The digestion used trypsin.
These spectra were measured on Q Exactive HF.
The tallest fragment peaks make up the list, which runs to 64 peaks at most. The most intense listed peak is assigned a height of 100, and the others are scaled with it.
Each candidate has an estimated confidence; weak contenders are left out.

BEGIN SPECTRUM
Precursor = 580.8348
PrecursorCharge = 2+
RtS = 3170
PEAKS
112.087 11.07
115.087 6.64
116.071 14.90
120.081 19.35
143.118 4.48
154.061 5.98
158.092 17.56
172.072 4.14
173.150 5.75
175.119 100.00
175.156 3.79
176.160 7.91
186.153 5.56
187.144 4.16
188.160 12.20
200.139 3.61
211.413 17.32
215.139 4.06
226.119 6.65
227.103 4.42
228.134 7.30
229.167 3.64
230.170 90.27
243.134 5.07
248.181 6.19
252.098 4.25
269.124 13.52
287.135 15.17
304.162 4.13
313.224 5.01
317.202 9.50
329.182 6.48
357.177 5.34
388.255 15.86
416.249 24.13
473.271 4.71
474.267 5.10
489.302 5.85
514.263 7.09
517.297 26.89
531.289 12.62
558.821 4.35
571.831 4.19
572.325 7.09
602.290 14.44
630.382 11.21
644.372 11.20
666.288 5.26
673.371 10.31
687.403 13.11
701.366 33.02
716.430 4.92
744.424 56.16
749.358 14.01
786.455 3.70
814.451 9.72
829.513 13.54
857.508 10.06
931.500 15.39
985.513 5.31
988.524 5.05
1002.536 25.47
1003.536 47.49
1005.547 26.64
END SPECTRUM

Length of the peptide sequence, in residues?
Residues: 8.

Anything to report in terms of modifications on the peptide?
Yes. The peptide carries the following: a TMT 6/10/11-plex tag on the N-terminus.

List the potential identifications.
* (tmt)-WTIGGIER	near certain, 99%

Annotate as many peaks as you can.
112.087	imm(R-17)
158.092	y1-17
175.119	y1
228.134	internal IGG
230.170	intact tag
287.135	y2-17
304.162	y2
329.182	internal TIGG
357.177	internal GGIE
388.255	a1
416.249	b1
474.267	y4
489.302	a2
514.263	y5-17
517.297	b2
531.289	y5
571.831	prec-18^2+
572.325	prec-17^2+
630.382	b3
644.372	y6
687.403	b4
716.430	a5
744.424	b5
829.513	a6
857.508	b6

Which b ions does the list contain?
b1, b2, b3, b4, b5 and b6.

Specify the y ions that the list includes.
y1, y2, y4, y5 and y6.

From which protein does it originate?
IMP dehydrogenase related 2 (Synpcc7942_1831, Q31M58), residues 38 to 45; it is shared, with other genes numbering 1.